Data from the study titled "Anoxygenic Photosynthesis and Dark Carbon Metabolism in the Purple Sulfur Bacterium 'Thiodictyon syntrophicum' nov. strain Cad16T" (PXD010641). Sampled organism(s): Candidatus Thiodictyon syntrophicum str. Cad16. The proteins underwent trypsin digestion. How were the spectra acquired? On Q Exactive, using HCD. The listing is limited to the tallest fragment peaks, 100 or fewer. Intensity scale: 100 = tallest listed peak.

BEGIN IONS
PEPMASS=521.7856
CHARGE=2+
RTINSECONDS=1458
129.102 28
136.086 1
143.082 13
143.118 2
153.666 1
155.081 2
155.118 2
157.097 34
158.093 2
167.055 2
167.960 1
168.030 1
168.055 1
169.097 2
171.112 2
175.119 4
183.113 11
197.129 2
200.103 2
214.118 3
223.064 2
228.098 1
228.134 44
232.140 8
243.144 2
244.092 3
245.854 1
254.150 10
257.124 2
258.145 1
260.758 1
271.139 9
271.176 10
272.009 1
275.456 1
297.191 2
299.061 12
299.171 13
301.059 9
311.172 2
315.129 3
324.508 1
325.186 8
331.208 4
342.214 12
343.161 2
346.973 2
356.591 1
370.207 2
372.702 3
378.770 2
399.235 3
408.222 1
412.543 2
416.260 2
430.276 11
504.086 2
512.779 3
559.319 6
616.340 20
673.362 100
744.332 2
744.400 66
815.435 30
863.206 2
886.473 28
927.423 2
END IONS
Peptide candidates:
1. GVAAAGGEVVGR - 99%
Modifications: none; Formula: C43H75N15O15; Monoisotopic mass: 1041.5567 Da; Precursor error: -0.1 ppm; Explained intensity: 82%; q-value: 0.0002; Species: Candidatus Thiodictyon; Order not shown by the fragments: G1-V2
Interpreted peaks:
mz,ion
175.119,y1
232.140,y2
331.208,y3
430.276,y4
559.319,y5
616.340,y6
673.362,y7
744.400,y8
372.702,y8²⁺
815.435,y9
408.222,y9²⁺
886.473,y10
157.097,b2
228.134,b3
299.171,b4
370.207,b5
158.093,y1-NH3
129.102,a2
271.176,a4
342.214,a5
512.779,prec-H2O²⁺
143.082,int AA
143.118,int VA-CO
171.112,int VA
200.103,int AAG
214.118,int AAA
244.092,int GGE
257.124,int AAGG
271.139,int AAAG
315.129,int AGGE
343.161,int GGEV